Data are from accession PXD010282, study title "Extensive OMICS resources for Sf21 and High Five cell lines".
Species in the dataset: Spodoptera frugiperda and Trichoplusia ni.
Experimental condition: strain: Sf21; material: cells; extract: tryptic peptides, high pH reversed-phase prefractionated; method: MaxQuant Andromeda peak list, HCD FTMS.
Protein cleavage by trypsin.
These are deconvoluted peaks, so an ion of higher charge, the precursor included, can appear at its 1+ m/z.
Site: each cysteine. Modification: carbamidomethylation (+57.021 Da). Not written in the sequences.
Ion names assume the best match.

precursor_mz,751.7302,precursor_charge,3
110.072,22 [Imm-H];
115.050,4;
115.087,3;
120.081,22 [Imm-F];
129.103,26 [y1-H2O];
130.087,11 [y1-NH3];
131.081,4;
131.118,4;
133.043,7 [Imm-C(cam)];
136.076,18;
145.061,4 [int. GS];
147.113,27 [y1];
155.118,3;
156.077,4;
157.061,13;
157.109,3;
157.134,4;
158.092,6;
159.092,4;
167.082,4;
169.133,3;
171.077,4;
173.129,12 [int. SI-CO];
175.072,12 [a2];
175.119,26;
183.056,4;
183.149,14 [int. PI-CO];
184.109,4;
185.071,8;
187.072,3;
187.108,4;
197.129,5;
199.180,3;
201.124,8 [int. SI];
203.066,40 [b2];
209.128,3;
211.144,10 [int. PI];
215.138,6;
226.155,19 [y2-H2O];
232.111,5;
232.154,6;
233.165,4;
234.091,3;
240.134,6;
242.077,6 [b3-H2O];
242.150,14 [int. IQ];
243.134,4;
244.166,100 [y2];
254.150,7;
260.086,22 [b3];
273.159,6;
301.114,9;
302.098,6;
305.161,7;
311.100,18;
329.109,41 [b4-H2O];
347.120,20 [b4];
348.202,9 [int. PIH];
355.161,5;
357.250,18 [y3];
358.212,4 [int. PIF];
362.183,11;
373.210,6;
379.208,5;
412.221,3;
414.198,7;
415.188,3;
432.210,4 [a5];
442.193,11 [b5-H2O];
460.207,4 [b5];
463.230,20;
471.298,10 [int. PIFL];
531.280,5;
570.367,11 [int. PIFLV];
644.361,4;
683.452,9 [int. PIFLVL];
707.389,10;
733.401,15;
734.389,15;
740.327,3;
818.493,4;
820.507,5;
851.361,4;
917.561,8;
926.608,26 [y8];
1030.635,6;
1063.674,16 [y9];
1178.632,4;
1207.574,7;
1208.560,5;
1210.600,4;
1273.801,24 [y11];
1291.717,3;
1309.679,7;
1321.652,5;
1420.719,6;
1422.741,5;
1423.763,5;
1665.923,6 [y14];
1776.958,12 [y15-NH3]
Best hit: SDGSIQMCTPIHPIFLVLPK, probability 99%
Elemental formula: C102H165N25O28S2
Calculated mass: 2252.1697 Da
Matched intensity: 59%
Bonds covered: 11 of 19
Protein match: Ribonuclease H2 subunit B (LOC118262317, A0A9R0DUU5)
Residues whose order the peaks leave open: S1-D2, M7-T9, P10-I11, P13-V17